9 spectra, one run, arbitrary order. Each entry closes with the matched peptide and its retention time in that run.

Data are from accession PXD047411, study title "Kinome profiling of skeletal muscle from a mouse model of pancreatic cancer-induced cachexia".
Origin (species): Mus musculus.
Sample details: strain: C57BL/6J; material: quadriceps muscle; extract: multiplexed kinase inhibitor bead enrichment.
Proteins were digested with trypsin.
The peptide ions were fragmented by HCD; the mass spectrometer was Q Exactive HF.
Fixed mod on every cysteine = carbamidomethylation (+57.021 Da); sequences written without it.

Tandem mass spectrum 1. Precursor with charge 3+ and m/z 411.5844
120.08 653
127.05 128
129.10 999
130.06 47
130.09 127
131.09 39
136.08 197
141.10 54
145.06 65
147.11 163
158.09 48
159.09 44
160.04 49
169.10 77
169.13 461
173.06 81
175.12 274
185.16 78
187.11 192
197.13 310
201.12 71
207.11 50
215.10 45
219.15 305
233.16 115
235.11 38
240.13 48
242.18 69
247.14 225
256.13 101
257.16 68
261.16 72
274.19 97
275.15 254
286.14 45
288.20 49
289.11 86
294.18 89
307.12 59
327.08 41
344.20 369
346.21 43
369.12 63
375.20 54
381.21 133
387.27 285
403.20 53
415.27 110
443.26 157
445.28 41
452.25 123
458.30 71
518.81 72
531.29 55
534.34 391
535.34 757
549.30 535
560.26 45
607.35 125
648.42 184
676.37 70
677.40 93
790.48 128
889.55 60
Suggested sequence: PVFVLKPASFK
Est. probability: 99%
Also possible: -
Fragment annotation:
120.08 653 immonium F
127.05 128 ?
129.10 999 y1-H2O
130.06 47 ?
130.09 127 y1-NH3
131.09 39 ?
136.08 197 ?
141.10 54 ?
145.06 65 ?
147.11 163 y1
158.09 48 ?
159.09 44 ?
160.04 49 ?
169.10 77 ?
169.13 461 a2
173.06 81 ?
175.12 274 ?
185.16 78 ?
187.11 192 ?
197.13 310 b2
201.12 71 ?
207.11 50 ?
215.10 45 ?
219.15 305 ?
233.16 115 ?
235.11 38 ?
240.13 48 ?
242.18 69 ?
247.14 225 ?
256.13 101 int(PAS)
257.16 68 ?
261.16 72 ?
274.19 97 ?
275.15 254 y5^2
286.14 45 ?
288.20 49 ?
289.11 86 ?
294.18 89 y2
307.12 59 ?
327.08 41 ?
344.20 369 b3
346.21 43 y9^3
369.12 63 ?
375.20 54 ?
381.21 133 y3
387.27 285 ?
403.20 53 int(PASF)
415.27 110 a4
443.26 157 b4
445.28 41 y8^2
452.25 123 y4
458.30 71 ?
518.81 72 y9^2
531.29 55 y5-H2O
534.34 391 ?
535.34 757 ?
549.30 535 y5
560.26 45 ?
607.35 125 ?
648.42 184 ?
676.37 70 ?
677.40 93 y6
790.48 128 y7
889.55 60 y8
Elution time: 62.7 minutes

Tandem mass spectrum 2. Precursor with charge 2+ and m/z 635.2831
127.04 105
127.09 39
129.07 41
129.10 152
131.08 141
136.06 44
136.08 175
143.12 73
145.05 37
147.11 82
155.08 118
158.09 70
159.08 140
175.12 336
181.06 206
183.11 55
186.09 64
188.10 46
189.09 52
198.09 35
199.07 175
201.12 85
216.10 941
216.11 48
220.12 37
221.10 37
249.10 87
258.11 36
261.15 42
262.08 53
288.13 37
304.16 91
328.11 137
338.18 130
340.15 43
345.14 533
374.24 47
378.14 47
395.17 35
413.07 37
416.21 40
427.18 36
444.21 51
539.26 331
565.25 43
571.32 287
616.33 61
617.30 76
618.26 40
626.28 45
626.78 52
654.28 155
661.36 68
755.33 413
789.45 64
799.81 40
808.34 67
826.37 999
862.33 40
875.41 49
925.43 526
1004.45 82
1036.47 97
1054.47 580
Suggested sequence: SQEVATN(+0.98)SNYR
Est. probability: 98%
Also possible: -
Fragment annotation:
127.04 105 ?
127.09 39 ?
129.07 41 ?
129.10 152 ?
131.08 141 ?
136.06 44 ?
136.08 175 immonium Y
143.12 73 ?
145.05 37 ?
147.11 82 ?
155.08 118 ?
158.09 70 y1-NH3
159.08 140 ?
175.12 336 y1
181.06 206 ?
183.11 55 ?
186.09 64 ?
188.10 46 a2
189.09 52 ?
198.09 35 b2-H2O
199.07 175 b2-NH3
201.12 85 ?
216.10 941 b2
216.11 48 ?
220.12 37 ?
221.10 37 ?
249.10 87 ?
258.11 36 int(QE)
261.15 42 ?
262.08 53 ?
288.13 37 ?
304.16 91 ?
328.11 137 b3-NH3
338.18 130 y2
340.15 43 ?
345.14 533 b3
374.24 47 ?
378.14 47 ?
395.17 35 ?
413.07 37 ?
416.21 40 a4
427.18 36 b4-NH3
444.21 51 b4
539.26 331 y4
565.25 43 ?
571.32 287 ?
616.33 61 ?
617.30 76 ?
618.26 40 ?
626.28 45 precursor-H2O^2
626.78 52 precursor-NH3^2
654.28 155 y5
661.36 68 ?
755.33 413 y6
789.45 64 ?
799.81 40 ?
808.34 67 ?
826.37 999 y7
862.33 40 ?
875.41 49 ?
925.43 526 y8
1004.45 82 ?
1036.47 97 y9-H2O
1054.47 580 y9
Elution time: 21.6 minutes

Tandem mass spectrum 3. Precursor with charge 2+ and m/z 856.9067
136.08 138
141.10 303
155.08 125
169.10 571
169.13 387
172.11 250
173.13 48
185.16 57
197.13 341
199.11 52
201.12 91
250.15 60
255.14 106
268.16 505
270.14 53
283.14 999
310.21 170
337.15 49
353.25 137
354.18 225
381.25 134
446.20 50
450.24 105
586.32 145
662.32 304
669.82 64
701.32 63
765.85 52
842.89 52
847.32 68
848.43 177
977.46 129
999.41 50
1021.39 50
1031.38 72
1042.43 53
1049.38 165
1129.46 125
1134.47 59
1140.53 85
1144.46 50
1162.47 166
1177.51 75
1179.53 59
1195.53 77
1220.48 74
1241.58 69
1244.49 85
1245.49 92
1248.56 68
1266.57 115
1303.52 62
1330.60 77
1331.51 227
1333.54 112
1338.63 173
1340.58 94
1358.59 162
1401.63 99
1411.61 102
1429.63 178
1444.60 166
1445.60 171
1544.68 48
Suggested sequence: ISSSPTYESVPDFQR
Est. probability: 99%
Also possible: -
Fragment annotation:
136.08 138 immonium Y
141.10 303 ?
155.08 125 ?
169.10 571 ?
169.13 387 ?
172.11 250 ?
173.13 48 a2
185.16 57 ?
197.13 341 ?
199.11 52 ?
201.12 91 b2
250.15 60 ?
255.14 106 ?
268.16 505 ?
270.14 53 b3-H2O
283.14 999 ?
310.21 170 ?
337.15 49 ?
353.25 137 ?
354.18 225 ?
381.25 134 ?
446.20 50 ?
450.24 105 y3
586.32 145 ?
662.32 304 y5
669.82 64 y11^2
701.32 63 ?
765.85 52 ?
842.89 52 ?
847.32 68 ?
848.43 177 y7
977.46 129 y8
999.41 50 ?
1021.39 50 ?
1031.38 72 ?
1042.43 53 ?
1049.38 165 ?
1129.46 125 ?
1134.47 59 ?
1140.53 85 y9
1144.46 50 ?
1162.47 166 ?
1177.51 75 ?
1179.53 59 ?
1195.53 77 ?
1220.48 74 ?
1241.58 69 y10
1244.49 85 ?
1245.49 92 ?
1248.56 68 ?
1266.57 115 ?
1303.52 62 ?
1330.60 77 ?
1331.51 227 ?
1333.54 112 ?
1338.63 173 y11
1340.58 94 ?
1358.59 162 ?
1401.63 99 ?
1411.61 102 ?
1429.63 178 ?
1444.60 166 ?
1445.60 171 ?
1544.68 48 ?
Elution time: 66.0 minutes

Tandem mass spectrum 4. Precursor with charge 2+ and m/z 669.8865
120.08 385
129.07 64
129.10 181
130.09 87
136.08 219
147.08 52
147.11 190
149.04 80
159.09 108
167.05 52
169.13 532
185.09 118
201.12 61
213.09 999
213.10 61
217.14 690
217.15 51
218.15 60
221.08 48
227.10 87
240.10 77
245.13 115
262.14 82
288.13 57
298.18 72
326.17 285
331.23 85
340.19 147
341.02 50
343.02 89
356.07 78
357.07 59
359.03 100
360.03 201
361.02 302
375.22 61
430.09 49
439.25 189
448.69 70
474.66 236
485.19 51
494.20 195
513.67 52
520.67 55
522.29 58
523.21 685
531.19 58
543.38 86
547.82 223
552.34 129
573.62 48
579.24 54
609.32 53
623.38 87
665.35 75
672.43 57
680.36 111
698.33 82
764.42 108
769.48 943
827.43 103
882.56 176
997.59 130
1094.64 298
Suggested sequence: IMPDIPEIVLAK
Est. probability: 99%
Also possible: -
Fragment annotation:
120.08 385 ?
129.07 64 ?
129.10 181 y1-H2O
130.09 87 y1-NH3
136.08 219 ?
147.08 52 ?
147.11 190 y1
149.04 80 ?
159.09 108 ?
167.05 52 ?
169.13 532 ?
185.09 118 ?
201.12 61 y2-NH3
213.09 999 ?
213.10 61 ?
217.14 690 a2
217.15 51 ?
218.15 60 y2
221.08 48 ?
227.10 87 ?
240.10 77 ?
245.13 115 b2
262.14 82 ?
288.13 57 ?
298.18 72 ?
326.17 285 int(PDI)
331.23 85 y3
340.19 147 int(IPE)
341.02 50 ?
343.02 89 ?
356.07 78 ?
357.07 59 ?
359.03 100 ?
360.03 201 ?
361.02 302 ?
375.22 61 ?
430.09 49 ?
439.25 189 int(PEIV)
448.69 70 ?
474.66 236 ?
485.19 51 ?
494.20 195 ?
513.67 52 ?
520.67 55 ?
522.29 58 ?
523.21 685 ?
531.19 58 ?
543.38 86 y5
547.82 223 y10^2
552.34 129 int(PEIVL)
573.62 48 ?
579.24 54 ?
609.32 53 ?
623.38 87 int(PEIVLA)
665.35 75 int(PDIPEI)
672.43 57 y6
680.36 111 ?
698.33 82 ?
764.42 108 ?
769.48 943 y7
827.43 103 ?
882.56 176 y8
997.59 130 y9
1094.64 298 y10
Elution time: 101.4 minutes

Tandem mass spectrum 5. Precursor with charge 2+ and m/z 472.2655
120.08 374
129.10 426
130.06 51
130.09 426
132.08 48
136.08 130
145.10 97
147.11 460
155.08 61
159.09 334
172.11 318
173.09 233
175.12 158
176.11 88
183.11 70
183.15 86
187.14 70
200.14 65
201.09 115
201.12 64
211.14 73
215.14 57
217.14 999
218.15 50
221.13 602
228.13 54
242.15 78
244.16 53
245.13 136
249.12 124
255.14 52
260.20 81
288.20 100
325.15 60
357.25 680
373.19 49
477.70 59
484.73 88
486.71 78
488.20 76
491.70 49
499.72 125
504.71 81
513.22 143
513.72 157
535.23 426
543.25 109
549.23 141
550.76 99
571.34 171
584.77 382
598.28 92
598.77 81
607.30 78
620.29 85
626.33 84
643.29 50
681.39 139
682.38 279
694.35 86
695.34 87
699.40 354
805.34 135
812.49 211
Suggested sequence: MLQVDPLK
Est. probability: 99%
Also possible: -
Fragment annotation:
120.08 374 ?
129.10 426 y1-H2O
130.06 51 ?
130.09 426 y1-NH3
132.08 48 ?
136.08 130 ?
145.10 97 ?
147.11 460 y1
155.08 61 ?
159.09 334 ?
172.11 318 ?
173.09 233 ?
175.12 158 ?
176.11 88 ?
183.11 70 ?
183.15 86 ?
187.14 70 ?
200.14 65 ?
201.09 115 ?
201.12 64 ?
211.14 73 ?
215.14 57 ?
217.14 999 a2
218.15 50 ?
221.13 602 ?
228.13 54 ?
242.15 78 ?
244.16 53 ?
245.13 136 b2
249.12 124 ?
255.14 52 ?
260.20 81 y2
288.20 100 ?
325.15 60 ?
357.25 680 y3
373.19 49 b3
477.70 59 ?
484.73 88 ?
486.71 78 ?
488.20 76 ?
491.70 49 ?
499.72 125 ?
504.71 81 ?
513.22 143 ?
513.72 157 ?
535.23 426 ?
543.25 109 ?
549.23 141 ?
550.76 99 ?
571.34 171 y5
584.77 382 ?
598.28 92 ?
598.77 81 ?
607.30 78 ?
620.29 85 ?
626.33 84 ?
643.29 50 ?
681.39 139 y6-H2O
682.38 279 y6-NH3
694.35 86 ?
695.34 87 ?
699.40 354 y6
805.34 135 ?
812.49 211 y7
Elution time: 58.3 minutes

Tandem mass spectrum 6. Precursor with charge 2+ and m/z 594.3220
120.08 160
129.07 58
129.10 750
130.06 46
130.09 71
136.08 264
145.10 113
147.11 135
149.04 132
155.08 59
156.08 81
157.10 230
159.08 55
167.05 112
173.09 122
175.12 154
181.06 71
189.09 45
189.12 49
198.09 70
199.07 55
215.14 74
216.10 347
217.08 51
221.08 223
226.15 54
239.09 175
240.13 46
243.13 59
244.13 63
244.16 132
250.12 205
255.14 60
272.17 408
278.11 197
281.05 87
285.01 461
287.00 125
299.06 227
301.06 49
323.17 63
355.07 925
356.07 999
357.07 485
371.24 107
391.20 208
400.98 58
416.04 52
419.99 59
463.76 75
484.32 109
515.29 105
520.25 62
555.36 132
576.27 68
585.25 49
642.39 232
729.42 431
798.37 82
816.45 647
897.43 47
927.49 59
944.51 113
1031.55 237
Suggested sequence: GVSQSSSALVPR
Est. probability: 99%
Also possible: -
Fragment annotation:
120.08 160 ?
129.07 58 ?
129.10 750 a2
130.06 46 ?
130.09 71 ?
136.08 264 ?
145.10 113 ?
147.11 135 ?
149.04 132 ?
155.08 59 ?
156.08 81 ?
157.10 230 b2
159.08 55 ?
167.05 112 ?
173.09 122 ?
175.12 154 y1
181.06 71 ?
189.09 45 ?
189.12 49 ?
198.09 70 ?
199.07 55 ?
215.14 74 ?
216.10 347 ?
217.08 51 ?
221.08 223 ?
226.15 54 ?
239.09 175 ?
240.13 46 ?
243.13 59 ?
244.13 63 b3
244.16 132 ?
250.12 205 ?
255.14 60 y2-NH3
272.17 408 y2
278.11 197 ?
281.05 87 ?
285.01 461 ?
287.00 125 ?
299.06 227 ?
301.06 49 ?
323.17 63 ?
355.07 925 ?
356.07 999 ?
357.07 485 ?
371.24 107 y3
391.20 208 ?
400.98 58 ?
416.04 52 ?
419.99 59 ?
463.76 75 y9-H2O^2
484.32 109 y4
515.29 105 ?
520.25 62 ?
555.36 132 y5
576.27 68 ?
585.25 49 ?
642.39 232 y6
729.42 431 y7
798.37 82 ?
816.45 647 y8
897.43 47 ?
927.49 59 y9-NH3
944.51 113 y9
1031.55 237 y10
Elution time: 36.4 minutes

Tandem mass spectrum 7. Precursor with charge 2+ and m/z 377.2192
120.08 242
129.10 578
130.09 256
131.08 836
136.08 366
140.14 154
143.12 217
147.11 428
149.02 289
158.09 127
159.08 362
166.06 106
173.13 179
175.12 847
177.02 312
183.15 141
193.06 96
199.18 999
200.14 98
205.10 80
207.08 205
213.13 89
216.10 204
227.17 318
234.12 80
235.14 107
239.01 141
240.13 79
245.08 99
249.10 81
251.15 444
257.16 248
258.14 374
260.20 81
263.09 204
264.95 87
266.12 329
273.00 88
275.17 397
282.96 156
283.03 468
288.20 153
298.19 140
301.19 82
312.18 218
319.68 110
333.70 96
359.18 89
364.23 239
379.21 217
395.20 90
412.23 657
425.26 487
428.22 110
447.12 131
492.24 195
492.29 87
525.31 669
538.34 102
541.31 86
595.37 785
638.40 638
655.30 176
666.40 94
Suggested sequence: SAGIIHR
Est. probability: 98%
Also possible: -
Fragment annotation:
120.08 242 ?
129.10 578 ?
130.09 256 ?
131.08 836 a2
136.08 366 ?
140.14 154 ?
143.12 217 ?
147.11 428 ?
149.02 289 ?
158.09 127 y1-NH3
159.08 362 b2
166.06 106 ?
173.13 179 ?
175.12 847 y1
177.02 312 ?
183.15 141 ?
193.06 96 ?
199.18 999 ?
200.14 98 ?
205.10 80 ?
207.08 205 ?
213.13 89 ?
216.10 204 b3
227.17 318 ?
234.12 80 ?
235.14 107 ?
239.01 141 ?
240.13 79 ?
245.08 99 ?
249.10 81 ?
251.15 444 ?
257.16 248 ?
258.14 374 ?
260.20 81 ?
263.09 204 ?
264.95 87 ?
266.12 329 ?
273.00 88 ?
275.17 397 ?
282.96 156 ?
283.03 468 ?
288.20 153 ?
298.19 140 y5^2
301.19 82 ?
312.18 218 y2
319.68 110 ?
333.70 96 y6^2
359.18 89 ?
364.23 239 int(IIH)
379.21 217 ?
395.20 90 ?
412.23 657 ?
425.26 487 y3
428.22 110 ?
447.12 131 ?
492.24 195 ?
492.29 87 ?
525.31 669 ?
538.34 102 y4
541.31 86 ?
595.37 785 y5
638.40 638 ?
655.30 176 ?
666.40 94 y6
Elution time: 8.5 minutes

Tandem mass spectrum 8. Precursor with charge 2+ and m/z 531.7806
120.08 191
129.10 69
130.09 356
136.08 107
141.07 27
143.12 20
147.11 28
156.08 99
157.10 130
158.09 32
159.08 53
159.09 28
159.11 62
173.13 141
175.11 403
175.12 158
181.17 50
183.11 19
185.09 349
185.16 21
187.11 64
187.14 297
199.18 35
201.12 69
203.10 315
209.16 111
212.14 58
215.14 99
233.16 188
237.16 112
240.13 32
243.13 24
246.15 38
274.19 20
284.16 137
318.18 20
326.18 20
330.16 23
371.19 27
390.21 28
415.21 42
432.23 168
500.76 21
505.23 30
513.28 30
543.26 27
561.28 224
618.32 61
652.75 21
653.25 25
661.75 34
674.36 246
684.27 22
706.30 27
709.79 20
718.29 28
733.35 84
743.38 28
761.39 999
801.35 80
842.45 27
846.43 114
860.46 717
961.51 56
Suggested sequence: TTVSLEWAR
Est. probability: 99%
Also possible: -
Fragment annotation:
120.08 191 ?
129.10 69 ?
130.09 356 ?
136.08 107 ?
141.07 27 ?
143.12 20 ?
147.11 28 ?
156.08 99 ?
157.10 130 ?
158.09 32 y1-NH3
159.08 53 ?
159.09 28 immonium W
159.11 62 int(VS-CO)
173.13 141 int(TV-CO)
175.11 403 a2
175.12 158 y1
181.17 50 ?
183.11 19 int(TV-H2O)
185.09 349 b2-H2O
185.16 21 ?
187.11 64 int(VS)
187.14 297 ?
199.18 35 ?
201.12 69 int(TV)
203.10 315 b2
209.16 111 ?
212.14 58 ?
215.14 99 int(LE-CO)
233.16 188 ?
237.16 112 ?
240.13 32 ?
243.13 24 int(LE)
246.15 38 y2
274.19 20 ?
284.16 137 b3-H2O
318.18 20 ?
326.18 20 ?
330.16 23 int(SLE)
371.19 27 b4-H2O
390.21 28 ?
415.21 42 y3-NH3
432.23 168 y3
500.76 21 ?
505.23 30 ?
513.28 30 ?
543.26 27 y4-H2O
561.28 224 y4
618.32 61 ?
652.75 21 ?
653.25 25 ?
661.75 34 ?
674.36 246 y5
684.27 22 ?
706.30 27 ?
709.79 20 ?
718.29 28 ?
733.35 84 ?
743.38 28 y6-H2O
761.39 999 y6
801.35 80 ?
842.45 27 y7-H2O
846.43 114 ?
860.46 717 y7
961.51 56 y8
Elution time: 62.0 minutes

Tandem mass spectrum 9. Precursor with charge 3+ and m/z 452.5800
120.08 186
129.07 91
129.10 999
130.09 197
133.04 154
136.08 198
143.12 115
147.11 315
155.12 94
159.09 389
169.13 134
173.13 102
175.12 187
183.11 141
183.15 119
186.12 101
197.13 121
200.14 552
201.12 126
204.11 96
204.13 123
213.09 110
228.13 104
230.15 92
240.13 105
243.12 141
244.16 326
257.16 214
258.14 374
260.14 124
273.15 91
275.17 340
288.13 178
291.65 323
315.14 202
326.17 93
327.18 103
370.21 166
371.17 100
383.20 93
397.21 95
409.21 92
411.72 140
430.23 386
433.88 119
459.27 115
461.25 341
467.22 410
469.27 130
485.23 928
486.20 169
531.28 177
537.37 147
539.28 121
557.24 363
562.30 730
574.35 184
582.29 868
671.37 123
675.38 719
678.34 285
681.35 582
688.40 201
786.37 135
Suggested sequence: SGKPDPVITWQK
Est. probability: 99%
Also possible: -
Fragment annotation:
120.08 186 ?
129.07 91 ?
129.10 999 y1-H2O
130.09 197 y1-NH3
133.04 154 ?
136.08 198 ?
143.12 115 ?
147.11 315 y1
155.12 94 ?
159.09 389 immonium W
169.13 134 int(PV-CO)
173.13 102 ?
175.12 187 ?
183.11 141 ?
183.15 119 ?
186.12 101 int(GK)
197.13 121 int(PV)
200.14 552 ?
201.12 126 ?
204.11 96 ?
204.13 123 ?
213.09 110 int(PD)
228.13 104 ?
230.15 92 ?
240.13 105 ?
243.12 141 b5^2
244.16 326 ?
257.16 214 y2-H2O
258.14 374 y2-NH3
260.14 124 int(TW-CO)
273.15 91 b3
275.17 340 y2
288.13 178 int(TW)
291.65 323 b6^2
315.14 202 int(WQ)
326.17 93 ?
327.18 103 ?
370.21 166 b4
371.17 100 ?
383.20 93 ?
397.21 95 ?
409.21 92 int(PDPV)
411.72 140 ?
430.23 386 ?
433.88 119 ?
459.27 115 ?
461.25 341 y3
467.22 410 b5-H2O
469.27 130 ?
485.23 928 b5
486.20 169 ?
531.28 177 ?
537.37 147 ?
539.28 121 ?
557.24 363 ?
562.30 730 y4
574.35 184 ?
582.29 868 b6
671.37 123 ?
675.38 719 y5
678.34 285 ?
681.35 582 b7
688.40 201 ?
786.37 135 ?
Elution time: 40.6 minutes